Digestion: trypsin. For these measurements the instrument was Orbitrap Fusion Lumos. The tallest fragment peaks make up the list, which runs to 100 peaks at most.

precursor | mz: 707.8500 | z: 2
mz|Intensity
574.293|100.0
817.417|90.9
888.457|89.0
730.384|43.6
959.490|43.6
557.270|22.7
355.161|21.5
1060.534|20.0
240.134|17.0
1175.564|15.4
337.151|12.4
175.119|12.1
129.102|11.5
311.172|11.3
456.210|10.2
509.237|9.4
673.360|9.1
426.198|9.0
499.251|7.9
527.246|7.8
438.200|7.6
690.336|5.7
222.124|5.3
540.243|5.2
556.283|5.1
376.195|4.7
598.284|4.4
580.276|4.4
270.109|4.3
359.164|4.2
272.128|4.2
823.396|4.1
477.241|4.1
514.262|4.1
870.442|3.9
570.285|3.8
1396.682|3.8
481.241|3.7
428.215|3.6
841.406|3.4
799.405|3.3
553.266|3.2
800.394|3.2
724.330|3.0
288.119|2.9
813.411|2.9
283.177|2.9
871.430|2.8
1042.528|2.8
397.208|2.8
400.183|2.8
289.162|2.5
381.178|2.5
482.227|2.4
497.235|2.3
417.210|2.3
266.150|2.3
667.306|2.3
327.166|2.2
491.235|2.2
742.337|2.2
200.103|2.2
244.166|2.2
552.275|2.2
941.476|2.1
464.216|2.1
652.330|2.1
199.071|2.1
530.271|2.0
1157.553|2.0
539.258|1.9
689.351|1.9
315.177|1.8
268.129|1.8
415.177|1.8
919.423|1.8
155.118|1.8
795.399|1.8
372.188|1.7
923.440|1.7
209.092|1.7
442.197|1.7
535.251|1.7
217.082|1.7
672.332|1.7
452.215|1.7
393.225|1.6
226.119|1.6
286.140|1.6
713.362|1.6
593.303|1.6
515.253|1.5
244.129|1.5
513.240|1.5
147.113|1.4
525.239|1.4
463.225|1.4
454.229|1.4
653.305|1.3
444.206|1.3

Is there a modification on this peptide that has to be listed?
Yes, this peptide has cyclisation to pyroglutamate on the N-terminus.

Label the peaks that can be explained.
y1 +R (175.119), y2 +N (289.162), y3 +S (376.195), y4 +T (477.241), y5 +P (574.293), y6 +V (673.360), y7 +G (730.384), y8 +S (817.417), y9 +A (888.457), y10 +A (959.490), y11 +T (1060.534), y12 +D (1175.564), y13++ +K (652.330), b2 +[Gln->pyro-Glu]-QK (240.134), b3 +D (355.161), b4 +T (456.210), b5 +A (527.246), b6 +A (598.284), b8 +SG (742.337), b9 +V (841.406), y3-NH3 (359.164), y5-H2O (556.283), y5-NH3 (557.270), y7-NH3 (713.362), y8-H2O (799.405), y8-NH3 (800.394), y9-H2O (870.442), y9-NH3 (871.430), y10-H2O (941.476), y11-H2O (1042.528), y12-H2O (1157.553), b2-H2O (222.124), b3-H2O (337.151), b4-H2O (438.200), b5-H2O (509.237), b6-H2O (580.276), b7-H2O (667.306), b8-H2O (724.330), b9-H2O (823.396), a3 (327.166), a4 (428.215), a5 (499.251), a6 (570.285), a9 (813.411), int DT-H2O (199.071), int DT (217.082), int KD (244.129), int PTS-H2O (268.129), int DTA-H2O (270.109), int PTS (286.140), int DTA (288.119), int PTSN (400.183)

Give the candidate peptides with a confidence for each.
#1 [Gln->pyro-Glu]-QKDTAASGVPTSNR, probability 99%

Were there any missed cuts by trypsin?
The chain stayed uncut after K2, which makes 1.

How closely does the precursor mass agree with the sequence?
The error is +0.4 ppm, given a calculated m/z of 707.8497.